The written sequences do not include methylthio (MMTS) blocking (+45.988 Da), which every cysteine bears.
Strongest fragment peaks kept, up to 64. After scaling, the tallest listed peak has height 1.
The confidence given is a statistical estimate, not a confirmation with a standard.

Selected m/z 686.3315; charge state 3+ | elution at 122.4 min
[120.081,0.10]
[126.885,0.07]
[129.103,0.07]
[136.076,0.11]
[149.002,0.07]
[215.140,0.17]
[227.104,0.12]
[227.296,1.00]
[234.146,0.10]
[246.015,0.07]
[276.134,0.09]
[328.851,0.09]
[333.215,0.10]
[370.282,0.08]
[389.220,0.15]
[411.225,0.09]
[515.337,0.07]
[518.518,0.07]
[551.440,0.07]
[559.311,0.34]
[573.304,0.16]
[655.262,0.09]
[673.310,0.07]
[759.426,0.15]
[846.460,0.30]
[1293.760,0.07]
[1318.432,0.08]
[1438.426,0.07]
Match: ELDVYDTCLLSSLPEVSK (confidence 90%)
Mods: only the fixed ones
Elemental formula: C89H145N19O32S2
Monoisotopic mass: 2055.9744 Da
Mass error: -0.9 ppm
Explained intensity: 33%
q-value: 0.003
Stretches of unproven order: E1-L10, S12-L13, P14-E15, S17-K18
Ion assignments:
* 129.10 = y1-H2O
* 136.08 = Y immonium
* 215.14 = a2
* 234.15 = y2
* 333.22 = y3
* 559.31 = y5
* 759.43 = y7
* 846.46 = y8

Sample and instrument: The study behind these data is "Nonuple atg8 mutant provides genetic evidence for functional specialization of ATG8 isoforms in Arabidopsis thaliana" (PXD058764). Organism(s): Arabidopsis thaliana. Sample details: strain: Col-0; material: seedlings, 7-day-old; extract: streptavidin pull-down of biotinylated proteins, on-bead trypsin digest. Protease for the digest: trypsin. Spectra were recorded on Orbitrap Exploris 480 using HCD fragmentation.